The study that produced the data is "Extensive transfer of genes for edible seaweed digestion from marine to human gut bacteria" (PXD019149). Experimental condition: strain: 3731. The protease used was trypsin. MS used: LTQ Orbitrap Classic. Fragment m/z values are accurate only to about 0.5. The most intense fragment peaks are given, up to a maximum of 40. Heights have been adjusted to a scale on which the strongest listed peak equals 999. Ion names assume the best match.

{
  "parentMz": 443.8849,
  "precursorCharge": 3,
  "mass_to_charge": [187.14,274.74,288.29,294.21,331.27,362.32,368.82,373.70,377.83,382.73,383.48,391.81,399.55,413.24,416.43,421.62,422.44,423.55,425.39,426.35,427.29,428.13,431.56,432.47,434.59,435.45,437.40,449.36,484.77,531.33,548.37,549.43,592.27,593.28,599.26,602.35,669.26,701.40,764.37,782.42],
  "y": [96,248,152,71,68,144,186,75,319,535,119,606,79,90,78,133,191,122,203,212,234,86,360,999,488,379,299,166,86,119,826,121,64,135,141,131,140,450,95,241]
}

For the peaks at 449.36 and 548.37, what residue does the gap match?
The peaks are 99.01 apart, matching valine (V) with residue mass 99.07.

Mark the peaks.
362.32 → y3+
449.36 → y4+
548.37 → y5+
274.74 → y5++
331.27 → y6++
431.56 → y9++
669.26 → b7+
782.42 → b8+
391.81 → b8++
484.77 → b10++
592.27 → b12++
531.33 → y5-NH3+
764.37 → b8-H2O+
382.73 → b8-H2O++
549.43 → y5+ M+1

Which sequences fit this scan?
DNHTGGSIVSSQK
Confidence in the match: very high, 99%

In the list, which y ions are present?
y3, y4, y5, y6 and y9.

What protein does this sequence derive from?
Multifunctional fusion protein (secDF, A0AAW4Z9P4), residues 812 to 824 (not unique: other genes encoding it, 1).